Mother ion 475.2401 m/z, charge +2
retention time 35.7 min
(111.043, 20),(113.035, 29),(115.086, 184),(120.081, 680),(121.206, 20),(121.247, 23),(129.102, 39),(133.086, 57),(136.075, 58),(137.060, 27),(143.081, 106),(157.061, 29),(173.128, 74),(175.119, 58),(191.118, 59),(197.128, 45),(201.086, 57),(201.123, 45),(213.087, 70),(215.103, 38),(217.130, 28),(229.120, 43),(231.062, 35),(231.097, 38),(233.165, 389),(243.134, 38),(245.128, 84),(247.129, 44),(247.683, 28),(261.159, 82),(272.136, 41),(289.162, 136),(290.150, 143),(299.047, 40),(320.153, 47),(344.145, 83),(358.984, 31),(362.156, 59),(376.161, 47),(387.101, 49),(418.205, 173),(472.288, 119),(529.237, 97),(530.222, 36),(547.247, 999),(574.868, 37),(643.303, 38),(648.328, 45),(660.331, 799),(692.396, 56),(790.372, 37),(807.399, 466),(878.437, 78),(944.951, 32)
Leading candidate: AAFIEENR 99%
PTMs: none
Elemental formula: C41H64N12O14
Intensity explained: 73%
Bonds covered: 7 of 7
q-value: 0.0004
Observed mass: 948.466 Da
Residues the ladder does not order: none
Matched peaks:
547.25	y4
660.33	y5
120.08	F immonium
807.40	y6
233.17	int. FI-CO
115.09	a2
418.21	y3
290.15	b3
289.16	y2
143.08	b2
529.24	y4-H2O
261.16	int. FI
878.44	y7
175.12	y1
643.30	b6-H2O
243.13	int. IE
790.37	y6-NH3
530.22	y4-NH3

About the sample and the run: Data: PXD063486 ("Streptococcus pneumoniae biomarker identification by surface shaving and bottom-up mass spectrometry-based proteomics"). Taxon: Streptococcus pneumoniae. The sample: strain: CCUG 17113; material: intact cells (surface-shaved peptides); medium: Columbia agar with 5% horse blood; time: 18 h (stationary phase); extract: trypsin surface shaving; method: Orbitrap Fusion Lumos, DDA. The peptides result from digestion with trypsin.